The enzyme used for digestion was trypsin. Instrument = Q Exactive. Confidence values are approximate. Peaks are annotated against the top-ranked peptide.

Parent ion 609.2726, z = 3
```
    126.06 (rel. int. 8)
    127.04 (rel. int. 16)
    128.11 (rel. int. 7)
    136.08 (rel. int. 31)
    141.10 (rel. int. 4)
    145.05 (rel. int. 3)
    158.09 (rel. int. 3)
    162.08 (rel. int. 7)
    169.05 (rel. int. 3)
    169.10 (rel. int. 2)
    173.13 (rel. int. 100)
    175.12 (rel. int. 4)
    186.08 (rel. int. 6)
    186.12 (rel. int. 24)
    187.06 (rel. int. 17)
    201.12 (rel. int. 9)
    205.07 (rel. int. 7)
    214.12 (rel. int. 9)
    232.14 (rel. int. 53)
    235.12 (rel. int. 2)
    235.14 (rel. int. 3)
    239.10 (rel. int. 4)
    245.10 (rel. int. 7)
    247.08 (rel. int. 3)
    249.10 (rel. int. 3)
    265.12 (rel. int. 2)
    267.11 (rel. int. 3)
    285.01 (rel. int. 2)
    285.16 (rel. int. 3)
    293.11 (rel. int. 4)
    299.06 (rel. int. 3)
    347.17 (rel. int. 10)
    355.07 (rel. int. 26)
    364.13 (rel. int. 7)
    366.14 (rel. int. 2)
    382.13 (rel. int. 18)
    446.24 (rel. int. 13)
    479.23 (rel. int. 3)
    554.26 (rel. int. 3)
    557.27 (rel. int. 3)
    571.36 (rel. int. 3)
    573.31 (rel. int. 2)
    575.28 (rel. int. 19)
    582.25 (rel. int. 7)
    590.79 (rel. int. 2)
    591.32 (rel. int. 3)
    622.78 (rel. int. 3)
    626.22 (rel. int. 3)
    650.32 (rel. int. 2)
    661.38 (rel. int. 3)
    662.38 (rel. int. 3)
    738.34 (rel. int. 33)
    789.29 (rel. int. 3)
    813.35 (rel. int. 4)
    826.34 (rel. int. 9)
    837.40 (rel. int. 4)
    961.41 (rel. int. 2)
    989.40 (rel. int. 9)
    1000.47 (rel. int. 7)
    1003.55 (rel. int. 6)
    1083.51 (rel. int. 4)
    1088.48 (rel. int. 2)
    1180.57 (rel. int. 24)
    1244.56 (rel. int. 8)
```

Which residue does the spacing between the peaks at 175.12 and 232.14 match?
Measured gap 57.02 versus residue mass 57.02: a match to glycine (G).

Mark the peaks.
175.12	y1
232.14	y2
347.17	y3
446.24	y4
575.28	y5
738.34	y6
1000.47	y8
1244.56	y10
622.78	y10++
813.35	y13++
201.12	b2
582.25	b5
826.34	b7
989.40	b8
1088.48	b9
158.09	y1-NH3
557.27	y5-H2O
1083.51	y9-CH4SO
1180.57	y10-CH4SO
173.13	a2
554.26	a5
961.41	a8
235.12	int(HP)
245.10	int(PM(ox))
249.10	int(EH-H2O)
265.12	int(YE-CO)
267.11	int(EH)
293.11	int(YE)
364.13	int(DEH-H2O)
382.13	int(DEH)
136.08	Y immonium

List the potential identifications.
1) SIDEHPM(ox)YVYEVDGR: 0.99